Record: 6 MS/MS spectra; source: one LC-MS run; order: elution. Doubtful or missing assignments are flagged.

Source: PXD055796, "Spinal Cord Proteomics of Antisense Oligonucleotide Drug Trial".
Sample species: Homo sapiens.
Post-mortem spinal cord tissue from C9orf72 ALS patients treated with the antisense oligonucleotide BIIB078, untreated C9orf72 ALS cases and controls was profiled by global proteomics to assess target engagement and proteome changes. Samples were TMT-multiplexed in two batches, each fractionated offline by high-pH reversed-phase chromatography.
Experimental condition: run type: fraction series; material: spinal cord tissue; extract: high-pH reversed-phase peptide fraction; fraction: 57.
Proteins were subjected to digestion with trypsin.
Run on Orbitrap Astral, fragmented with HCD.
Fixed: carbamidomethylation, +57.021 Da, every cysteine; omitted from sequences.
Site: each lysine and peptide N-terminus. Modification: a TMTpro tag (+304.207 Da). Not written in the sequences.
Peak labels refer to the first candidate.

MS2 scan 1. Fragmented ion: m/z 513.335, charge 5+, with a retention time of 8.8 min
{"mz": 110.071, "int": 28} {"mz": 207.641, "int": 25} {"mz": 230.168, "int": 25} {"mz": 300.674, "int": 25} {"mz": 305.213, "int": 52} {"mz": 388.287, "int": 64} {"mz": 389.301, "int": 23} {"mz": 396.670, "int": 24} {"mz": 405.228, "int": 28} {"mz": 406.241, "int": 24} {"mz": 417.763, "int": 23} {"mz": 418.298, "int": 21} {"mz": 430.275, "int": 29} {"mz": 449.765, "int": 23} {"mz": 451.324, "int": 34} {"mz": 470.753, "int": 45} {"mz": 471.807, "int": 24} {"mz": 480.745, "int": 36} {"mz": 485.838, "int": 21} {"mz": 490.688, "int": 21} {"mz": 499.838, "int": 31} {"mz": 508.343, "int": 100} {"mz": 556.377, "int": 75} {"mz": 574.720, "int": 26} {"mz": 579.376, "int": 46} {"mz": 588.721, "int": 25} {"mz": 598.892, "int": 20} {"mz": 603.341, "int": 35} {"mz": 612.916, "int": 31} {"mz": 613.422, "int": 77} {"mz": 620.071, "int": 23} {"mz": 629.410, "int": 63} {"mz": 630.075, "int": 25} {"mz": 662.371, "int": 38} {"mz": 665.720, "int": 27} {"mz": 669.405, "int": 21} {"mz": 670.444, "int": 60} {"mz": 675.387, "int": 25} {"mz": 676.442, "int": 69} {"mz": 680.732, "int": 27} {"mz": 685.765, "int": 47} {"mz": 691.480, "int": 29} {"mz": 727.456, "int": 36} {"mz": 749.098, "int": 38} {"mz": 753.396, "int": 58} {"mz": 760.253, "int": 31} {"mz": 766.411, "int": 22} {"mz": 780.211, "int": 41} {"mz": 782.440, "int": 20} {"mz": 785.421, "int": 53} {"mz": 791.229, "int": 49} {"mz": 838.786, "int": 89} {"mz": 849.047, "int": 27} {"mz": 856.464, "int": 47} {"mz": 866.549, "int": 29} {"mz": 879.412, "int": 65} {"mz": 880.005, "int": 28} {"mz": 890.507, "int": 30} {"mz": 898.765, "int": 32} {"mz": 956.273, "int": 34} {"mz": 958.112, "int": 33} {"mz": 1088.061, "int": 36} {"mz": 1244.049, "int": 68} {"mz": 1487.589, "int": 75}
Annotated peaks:
305.213,tag ion
418.298,b1
451.324,y1
499.838,b6 2+
508.343,y2
556.377,b7 2+
579.376,y3
612.916,b8 2+
613.422,b8 2+ M+1
629.410,b11 3+
669.405,y7 2+
676.442,y4
727.456,b10 2+
Top hit: ITRPLLLLNDKPAGK as its M+1 isotope
ID confidence: 0.90
Not ruled out: none in contention

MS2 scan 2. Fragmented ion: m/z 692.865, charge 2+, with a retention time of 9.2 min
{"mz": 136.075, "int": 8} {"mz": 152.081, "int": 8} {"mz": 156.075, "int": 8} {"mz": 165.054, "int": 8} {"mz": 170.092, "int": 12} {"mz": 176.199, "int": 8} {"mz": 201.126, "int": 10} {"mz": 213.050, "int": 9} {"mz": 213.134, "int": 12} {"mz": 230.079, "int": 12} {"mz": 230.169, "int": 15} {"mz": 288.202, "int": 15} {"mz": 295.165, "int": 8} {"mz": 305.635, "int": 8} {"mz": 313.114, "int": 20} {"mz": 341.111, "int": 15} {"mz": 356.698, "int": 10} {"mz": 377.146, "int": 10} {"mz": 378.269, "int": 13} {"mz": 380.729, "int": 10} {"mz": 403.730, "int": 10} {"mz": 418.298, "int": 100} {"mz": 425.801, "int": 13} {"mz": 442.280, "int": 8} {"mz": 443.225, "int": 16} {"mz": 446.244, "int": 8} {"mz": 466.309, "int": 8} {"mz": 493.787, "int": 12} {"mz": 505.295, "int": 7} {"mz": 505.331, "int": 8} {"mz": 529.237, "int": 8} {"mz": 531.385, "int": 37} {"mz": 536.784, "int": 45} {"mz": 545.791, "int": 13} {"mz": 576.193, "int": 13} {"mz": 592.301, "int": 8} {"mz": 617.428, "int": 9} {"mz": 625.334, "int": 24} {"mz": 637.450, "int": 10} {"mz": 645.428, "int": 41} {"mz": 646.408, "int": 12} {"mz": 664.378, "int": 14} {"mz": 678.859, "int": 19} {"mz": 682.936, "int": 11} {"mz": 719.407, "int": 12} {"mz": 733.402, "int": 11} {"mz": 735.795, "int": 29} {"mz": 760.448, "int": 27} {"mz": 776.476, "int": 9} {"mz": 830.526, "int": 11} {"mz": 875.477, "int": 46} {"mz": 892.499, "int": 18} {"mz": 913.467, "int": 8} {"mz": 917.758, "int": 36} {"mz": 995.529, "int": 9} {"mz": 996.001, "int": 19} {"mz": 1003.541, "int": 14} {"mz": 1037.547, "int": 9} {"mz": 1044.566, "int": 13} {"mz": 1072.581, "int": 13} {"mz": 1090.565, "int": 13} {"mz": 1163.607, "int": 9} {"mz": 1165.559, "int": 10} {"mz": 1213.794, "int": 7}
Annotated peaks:
136.075,imm(Y)
295.165,y2
418.298,b1
531.385,b2
617.428,a3
645.428,b3
760.448,b4
875.477,b5
1003.541,b6
1072.581,b7-H2O
1090.565,b7
Top hit: IINDDQSLY
ID confidence: 0.99
Not ruled out: none in contention

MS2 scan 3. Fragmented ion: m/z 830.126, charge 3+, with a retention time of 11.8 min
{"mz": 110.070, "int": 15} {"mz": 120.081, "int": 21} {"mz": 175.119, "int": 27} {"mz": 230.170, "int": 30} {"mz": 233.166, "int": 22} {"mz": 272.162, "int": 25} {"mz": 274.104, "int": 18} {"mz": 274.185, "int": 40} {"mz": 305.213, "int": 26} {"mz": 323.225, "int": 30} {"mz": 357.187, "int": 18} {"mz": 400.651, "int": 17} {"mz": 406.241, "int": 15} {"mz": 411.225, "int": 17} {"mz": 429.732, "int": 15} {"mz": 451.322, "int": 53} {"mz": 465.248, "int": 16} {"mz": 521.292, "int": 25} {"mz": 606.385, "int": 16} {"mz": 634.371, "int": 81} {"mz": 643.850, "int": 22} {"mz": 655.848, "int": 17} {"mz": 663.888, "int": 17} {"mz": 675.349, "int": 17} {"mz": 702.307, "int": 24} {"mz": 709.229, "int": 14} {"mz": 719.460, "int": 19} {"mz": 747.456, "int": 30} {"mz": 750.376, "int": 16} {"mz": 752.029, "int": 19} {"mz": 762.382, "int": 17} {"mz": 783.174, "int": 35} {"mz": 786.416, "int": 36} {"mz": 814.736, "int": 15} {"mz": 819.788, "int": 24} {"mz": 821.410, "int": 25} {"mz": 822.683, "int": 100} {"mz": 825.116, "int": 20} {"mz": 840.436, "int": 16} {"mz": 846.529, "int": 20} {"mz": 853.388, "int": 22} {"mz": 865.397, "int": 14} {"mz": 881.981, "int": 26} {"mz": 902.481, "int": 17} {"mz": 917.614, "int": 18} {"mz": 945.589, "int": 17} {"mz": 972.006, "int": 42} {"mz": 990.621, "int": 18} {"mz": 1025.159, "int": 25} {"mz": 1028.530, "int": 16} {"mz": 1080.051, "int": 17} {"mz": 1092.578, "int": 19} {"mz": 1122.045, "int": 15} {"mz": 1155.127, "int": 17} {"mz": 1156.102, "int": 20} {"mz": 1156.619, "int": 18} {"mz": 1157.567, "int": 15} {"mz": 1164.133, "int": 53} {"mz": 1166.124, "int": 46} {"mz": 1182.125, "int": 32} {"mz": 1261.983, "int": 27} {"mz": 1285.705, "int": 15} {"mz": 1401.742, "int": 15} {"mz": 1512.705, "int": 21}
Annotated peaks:
305.213,tag ion
451.322,y1
521.292,b2
606.385,a3
634.371,b3
747.456,b4
846.529,b5
945.589,b6
990.621,y6
Top hit: SELIVVEEGSEPSELIK + a sodium ion in place of a proton (+21.982 Da) (site open)
ID confidence: 0.40
Not ruled out: none in contention

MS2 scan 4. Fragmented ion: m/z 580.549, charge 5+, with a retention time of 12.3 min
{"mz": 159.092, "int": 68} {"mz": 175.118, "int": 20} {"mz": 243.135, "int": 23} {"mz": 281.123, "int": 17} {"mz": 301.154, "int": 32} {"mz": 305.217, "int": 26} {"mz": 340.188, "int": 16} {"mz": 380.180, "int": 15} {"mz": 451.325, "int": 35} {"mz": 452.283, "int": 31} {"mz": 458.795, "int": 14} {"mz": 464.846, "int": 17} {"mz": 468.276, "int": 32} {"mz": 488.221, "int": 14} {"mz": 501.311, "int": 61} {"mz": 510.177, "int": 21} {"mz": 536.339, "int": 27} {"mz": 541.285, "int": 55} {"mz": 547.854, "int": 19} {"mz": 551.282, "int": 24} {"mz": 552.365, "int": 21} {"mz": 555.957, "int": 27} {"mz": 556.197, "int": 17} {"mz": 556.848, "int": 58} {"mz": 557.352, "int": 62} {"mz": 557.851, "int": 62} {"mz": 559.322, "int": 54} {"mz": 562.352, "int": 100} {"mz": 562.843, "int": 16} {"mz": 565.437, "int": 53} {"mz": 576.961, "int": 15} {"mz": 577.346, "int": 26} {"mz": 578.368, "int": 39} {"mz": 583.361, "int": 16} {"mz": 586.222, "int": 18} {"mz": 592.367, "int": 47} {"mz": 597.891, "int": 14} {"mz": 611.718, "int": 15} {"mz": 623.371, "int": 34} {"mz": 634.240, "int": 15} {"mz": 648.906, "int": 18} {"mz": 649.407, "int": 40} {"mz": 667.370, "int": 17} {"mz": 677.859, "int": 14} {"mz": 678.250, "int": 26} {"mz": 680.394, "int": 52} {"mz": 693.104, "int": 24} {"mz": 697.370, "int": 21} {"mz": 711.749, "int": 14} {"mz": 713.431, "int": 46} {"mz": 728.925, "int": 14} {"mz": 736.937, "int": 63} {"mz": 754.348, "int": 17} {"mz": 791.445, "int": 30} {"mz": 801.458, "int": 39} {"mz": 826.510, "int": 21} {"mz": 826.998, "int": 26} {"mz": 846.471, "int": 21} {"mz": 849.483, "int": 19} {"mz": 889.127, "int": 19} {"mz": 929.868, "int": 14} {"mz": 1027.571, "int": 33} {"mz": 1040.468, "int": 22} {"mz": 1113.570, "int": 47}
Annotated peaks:
175.118,y1
452.283,b1
501.311,y6 2+
556.848,b4 2+
557.352,b4 2+ M+1
557.851,y7 2+
583.361,b5-H2O 2+
592.367,b5 2+
623.371,y8 2+
648.906,b6 2+
649.407,b6 2+ M+1
680.394,b3
713.431,b7 2+
736.937,y10 2+
801.458,y11 2+
826.998,b9 2+
849.483,y12-NH3 2+
Top hit: FLDKALELNMLSLKGHR as its M+1 isotope
ID confidence: 0.99
Not ruled out: none in contention

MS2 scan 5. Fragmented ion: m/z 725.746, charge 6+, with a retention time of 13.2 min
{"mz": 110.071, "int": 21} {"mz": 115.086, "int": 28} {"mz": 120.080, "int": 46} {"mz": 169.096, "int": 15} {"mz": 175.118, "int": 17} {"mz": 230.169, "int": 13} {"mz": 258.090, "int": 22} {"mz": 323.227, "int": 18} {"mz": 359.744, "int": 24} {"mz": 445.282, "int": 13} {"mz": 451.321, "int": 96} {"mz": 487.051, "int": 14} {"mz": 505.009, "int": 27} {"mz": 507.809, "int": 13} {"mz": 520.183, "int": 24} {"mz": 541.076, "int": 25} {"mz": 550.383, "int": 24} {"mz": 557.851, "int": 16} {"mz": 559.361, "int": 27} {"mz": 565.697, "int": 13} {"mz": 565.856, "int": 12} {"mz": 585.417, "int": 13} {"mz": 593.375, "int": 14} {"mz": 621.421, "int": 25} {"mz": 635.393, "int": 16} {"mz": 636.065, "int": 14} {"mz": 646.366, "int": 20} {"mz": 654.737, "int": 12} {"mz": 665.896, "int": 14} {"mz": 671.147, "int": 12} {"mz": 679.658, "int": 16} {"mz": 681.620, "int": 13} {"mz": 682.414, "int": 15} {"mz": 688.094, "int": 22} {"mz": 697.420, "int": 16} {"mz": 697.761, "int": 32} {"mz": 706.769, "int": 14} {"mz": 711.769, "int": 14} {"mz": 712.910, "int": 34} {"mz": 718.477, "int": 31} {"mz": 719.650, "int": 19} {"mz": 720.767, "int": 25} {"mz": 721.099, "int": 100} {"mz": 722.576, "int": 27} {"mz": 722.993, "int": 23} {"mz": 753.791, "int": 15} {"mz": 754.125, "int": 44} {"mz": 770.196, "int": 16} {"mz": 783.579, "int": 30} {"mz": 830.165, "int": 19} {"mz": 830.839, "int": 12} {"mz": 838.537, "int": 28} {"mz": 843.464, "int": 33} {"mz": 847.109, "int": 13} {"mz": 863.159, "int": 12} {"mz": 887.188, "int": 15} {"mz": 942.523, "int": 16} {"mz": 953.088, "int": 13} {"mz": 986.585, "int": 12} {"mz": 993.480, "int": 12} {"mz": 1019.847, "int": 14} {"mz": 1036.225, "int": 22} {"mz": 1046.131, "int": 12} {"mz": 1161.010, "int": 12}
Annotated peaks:
120.080,imm(F)
359.744,y4 2+
451.321,y1
505.009,b5 3+
520.183,internal-PCFD
550.383,y2
559.361,b6 3+
585.417,b2 2+
621.421,y3
654.737,b9 3+
697.761,b10 3+
718.477,y4
722.576,parent-NH3 6+
830.165,b14 3+
838.537,b6 2+
953.088,b8 2+
1046.131,b10 2+
Top hit: KKPFVYTQGQ[Deamidated]AVLNRAFFPCFDTPAVK as its M+2 isotope
ID confidence: 0.40
Not ruled out: KKPFVYTQGQAVLN[Deamidated]RAFFPCFDTPAVK as its M+2 isotope [0.35]; KKPFVYTQ[Deamidated]GQAVLNRAFFPCFDTPAVK as its M+2 isotope [0.05]

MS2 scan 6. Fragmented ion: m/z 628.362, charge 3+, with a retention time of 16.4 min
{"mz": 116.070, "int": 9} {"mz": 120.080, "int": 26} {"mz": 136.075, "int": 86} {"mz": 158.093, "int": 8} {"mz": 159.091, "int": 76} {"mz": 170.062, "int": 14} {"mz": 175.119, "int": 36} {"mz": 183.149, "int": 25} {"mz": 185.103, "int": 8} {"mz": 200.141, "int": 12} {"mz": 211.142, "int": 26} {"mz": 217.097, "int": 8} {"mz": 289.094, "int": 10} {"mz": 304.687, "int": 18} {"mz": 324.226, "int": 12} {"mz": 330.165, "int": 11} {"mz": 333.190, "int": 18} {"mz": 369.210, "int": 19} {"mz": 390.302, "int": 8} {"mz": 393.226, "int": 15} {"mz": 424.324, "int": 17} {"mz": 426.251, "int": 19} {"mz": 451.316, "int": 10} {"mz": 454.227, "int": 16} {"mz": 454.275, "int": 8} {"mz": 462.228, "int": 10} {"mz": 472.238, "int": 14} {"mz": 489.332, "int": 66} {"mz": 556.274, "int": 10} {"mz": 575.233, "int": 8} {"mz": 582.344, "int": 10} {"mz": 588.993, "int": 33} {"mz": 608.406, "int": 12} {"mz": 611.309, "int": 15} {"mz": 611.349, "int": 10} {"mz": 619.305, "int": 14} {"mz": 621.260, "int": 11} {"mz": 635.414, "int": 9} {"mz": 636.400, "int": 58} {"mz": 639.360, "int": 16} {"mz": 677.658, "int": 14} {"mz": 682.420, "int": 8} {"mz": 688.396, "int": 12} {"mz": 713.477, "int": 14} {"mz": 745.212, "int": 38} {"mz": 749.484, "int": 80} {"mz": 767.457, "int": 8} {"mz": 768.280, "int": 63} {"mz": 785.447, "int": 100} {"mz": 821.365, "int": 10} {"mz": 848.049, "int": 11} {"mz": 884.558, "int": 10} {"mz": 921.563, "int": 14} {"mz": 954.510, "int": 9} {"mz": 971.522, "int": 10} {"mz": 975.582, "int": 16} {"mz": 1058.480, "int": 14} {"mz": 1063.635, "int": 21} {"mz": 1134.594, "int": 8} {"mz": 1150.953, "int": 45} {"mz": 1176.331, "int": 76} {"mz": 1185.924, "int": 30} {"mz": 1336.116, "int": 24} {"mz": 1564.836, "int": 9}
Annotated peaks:
120.080,imm(F)
136.075,imm(Y)
158.093,y1-NH3
159.091,imm(W)
175.119,y1
183.149,internal-PL-CO
211.142,internal-PL
324.226,internal-PLL
330.165,internal-LES
333.190,y3
390.302,a1
393.226,y7 2+
462.228,y4
489.332,b2
608.406,a3
636.400,b3
688.396,y6
749.484,b4
785.447,y7
971.522,y8
1134.594,y9
Top hit: IAFLYWPLLESAR
ID confidence: 0.99
Not ruled out: none in contention